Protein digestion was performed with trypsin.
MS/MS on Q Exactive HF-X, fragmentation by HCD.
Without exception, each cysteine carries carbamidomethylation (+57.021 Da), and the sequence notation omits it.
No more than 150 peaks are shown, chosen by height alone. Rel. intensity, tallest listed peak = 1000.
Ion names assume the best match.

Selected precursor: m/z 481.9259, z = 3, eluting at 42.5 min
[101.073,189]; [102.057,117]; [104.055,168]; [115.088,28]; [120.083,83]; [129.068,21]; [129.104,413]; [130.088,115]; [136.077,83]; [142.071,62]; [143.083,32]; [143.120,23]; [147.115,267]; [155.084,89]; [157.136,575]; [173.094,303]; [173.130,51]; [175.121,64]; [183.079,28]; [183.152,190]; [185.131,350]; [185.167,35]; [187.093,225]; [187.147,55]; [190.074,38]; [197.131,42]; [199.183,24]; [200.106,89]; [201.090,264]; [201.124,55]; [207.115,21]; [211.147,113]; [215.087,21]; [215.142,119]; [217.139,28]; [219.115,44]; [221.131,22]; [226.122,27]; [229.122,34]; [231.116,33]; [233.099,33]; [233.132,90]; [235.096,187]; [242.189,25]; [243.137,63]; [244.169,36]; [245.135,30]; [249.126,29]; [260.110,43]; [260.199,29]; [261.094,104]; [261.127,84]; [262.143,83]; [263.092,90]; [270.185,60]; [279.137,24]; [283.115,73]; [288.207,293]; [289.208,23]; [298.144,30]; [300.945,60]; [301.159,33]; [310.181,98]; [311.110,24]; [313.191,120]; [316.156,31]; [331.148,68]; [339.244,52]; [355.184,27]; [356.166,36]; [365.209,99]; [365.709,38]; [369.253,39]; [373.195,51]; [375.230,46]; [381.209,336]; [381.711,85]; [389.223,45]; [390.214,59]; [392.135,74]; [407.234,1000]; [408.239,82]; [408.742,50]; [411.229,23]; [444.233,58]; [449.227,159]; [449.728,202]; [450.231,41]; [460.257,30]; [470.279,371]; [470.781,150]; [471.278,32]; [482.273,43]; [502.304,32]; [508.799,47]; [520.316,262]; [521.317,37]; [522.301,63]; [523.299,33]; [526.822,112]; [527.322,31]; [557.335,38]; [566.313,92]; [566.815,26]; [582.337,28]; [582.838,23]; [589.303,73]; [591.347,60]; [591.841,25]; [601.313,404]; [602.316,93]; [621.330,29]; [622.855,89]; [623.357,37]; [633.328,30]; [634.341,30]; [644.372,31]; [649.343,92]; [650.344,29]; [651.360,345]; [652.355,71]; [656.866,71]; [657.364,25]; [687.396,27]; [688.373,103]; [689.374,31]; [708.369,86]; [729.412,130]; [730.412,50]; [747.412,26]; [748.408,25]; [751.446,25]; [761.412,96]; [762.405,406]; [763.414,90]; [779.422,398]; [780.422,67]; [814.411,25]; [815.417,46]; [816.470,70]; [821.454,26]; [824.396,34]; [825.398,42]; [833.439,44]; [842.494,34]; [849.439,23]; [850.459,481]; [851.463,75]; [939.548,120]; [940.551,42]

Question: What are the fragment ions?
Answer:
101.073: immonium Q
102.057: immonium E
104.055: immonium M
175.121: y1
235.096: a2
263.092: b2
301.159: y5 2+
365.209: y6 2+
365.709: y6 2+ isotope
392.135: b3
470.279: y8 2+
470.781: y8 2+ isotope
471.278: y8 2+ 2nd isotope
526.822: y9 2+
527.322: y9 2+ isotope
582.337: y10-H2O 2+
582.838: y10-H2O 2+ isotope
591.347: y10 2+
601.313: y5
602.316: y5 isotope
656.866: y11 2+
657.364: y11 2+ isotope
729.412: y6
730.412: y6 isotope
842.494: y7
939.548: y8
940.551: y8 isotope

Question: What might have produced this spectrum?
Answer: {"MMELPIKPQNSR": "98%"}
Probable second peptide in the scan: LAQMLPYK/2 at m/z 482.28, with y1 147.115, b2 185.131, y2 310.181, b3 313.191, y3 407.234, b4 444.233, y5 651.360, y6 779.422, y7 850.459